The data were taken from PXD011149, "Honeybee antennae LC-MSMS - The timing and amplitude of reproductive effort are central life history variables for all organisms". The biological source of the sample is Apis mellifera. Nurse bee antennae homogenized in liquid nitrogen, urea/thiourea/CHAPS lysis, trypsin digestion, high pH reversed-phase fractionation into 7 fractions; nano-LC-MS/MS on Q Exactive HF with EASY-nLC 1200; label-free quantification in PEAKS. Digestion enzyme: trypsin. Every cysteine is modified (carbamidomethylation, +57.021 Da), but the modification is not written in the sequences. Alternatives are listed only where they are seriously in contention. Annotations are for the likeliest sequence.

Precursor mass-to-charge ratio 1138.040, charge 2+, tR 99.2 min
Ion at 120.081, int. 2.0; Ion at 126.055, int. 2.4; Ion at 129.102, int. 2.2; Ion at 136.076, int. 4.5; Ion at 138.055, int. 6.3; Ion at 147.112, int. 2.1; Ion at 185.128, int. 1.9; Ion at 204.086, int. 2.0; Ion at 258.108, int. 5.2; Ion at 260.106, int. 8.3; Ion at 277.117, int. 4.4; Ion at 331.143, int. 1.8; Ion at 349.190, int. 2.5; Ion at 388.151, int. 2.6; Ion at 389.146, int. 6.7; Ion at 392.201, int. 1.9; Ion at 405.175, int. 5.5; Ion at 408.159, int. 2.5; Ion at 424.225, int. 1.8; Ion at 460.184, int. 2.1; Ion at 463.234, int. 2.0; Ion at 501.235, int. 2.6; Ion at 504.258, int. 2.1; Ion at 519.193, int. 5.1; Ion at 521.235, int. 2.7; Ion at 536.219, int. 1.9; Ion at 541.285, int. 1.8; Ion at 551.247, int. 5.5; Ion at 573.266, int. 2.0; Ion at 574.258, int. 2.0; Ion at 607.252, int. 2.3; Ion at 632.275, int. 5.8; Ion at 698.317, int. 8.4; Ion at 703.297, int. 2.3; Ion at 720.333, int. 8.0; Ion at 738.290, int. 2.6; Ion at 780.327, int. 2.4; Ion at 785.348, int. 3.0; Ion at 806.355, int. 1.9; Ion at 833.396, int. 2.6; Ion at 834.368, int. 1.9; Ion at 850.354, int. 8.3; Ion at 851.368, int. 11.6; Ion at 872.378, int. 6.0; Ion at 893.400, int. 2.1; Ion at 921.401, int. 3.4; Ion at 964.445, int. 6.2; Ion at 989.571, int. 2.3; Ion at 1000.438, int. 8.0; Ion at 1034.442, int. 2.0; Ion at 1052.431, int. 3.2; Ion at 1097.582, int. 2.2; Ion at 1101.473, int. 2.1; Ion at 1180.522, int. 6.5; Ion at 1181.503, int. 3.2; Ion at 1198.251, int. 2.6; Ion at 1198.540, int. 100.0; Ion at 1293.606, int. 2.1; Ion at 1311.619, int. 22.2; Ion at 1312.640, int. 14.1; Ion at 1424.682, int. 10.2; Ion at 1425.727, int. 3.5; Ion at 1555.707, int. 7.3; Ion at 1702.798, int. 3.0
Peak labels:
m/z 120.081: Imm-F
m/z 129.102: y1-H2O
m/z 147.112: y1
m/z 185.128: b2
m/z 258.108: int(QE)
m/z 260.106: int(MQ)
m/z 277.117: int(EF)
m/z 331.143: int(AMQ)
m/z 349.190: y3
m/z 389.146: int(MQE)
m/z 392.201: int(FMI)
m/z 405.175: int(QEF)
m/z 408.159: int(EFM)
m/z 460.184: int(AMQE)
m/z 551.247: y5
m/z 573.266: b5
m/z 698.317: y6
m/z 720.333: b6
m/z 785.348: y7
m/z 851.368: b7
m/z 872.378: y8
m/z 964.445: b8
m/z 1000.438: y10
m/z 1101.473: y11
m/z 1180.522: y12-H2O
m/z 1181.503: y12-NH3
m/z 1198.540: y12
m/z 1293.606: y13-H2O
m/z 1311.619: y13
m/z 1424.682: y14
m/z 1702.798: y16
Rank 1: LAMQEFMILPTGASSFSDAMK
Confidence: 99%
Chemical formula: C100H159N23O31S3
Calculated monoisotopic mass: 2274.0734 Da
Share of listed intensity explained: 70%
Bonds covered: 14 of 20
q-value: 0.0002
Protein match: Enolase (LOC552678, A0A7M7SRI2)
Protein positions: 164-184
Measured neutral mass: 2274.065 Da
Order taken from the database: L1-A2, M3-E5, G12-A13, S17-D18, A19-M20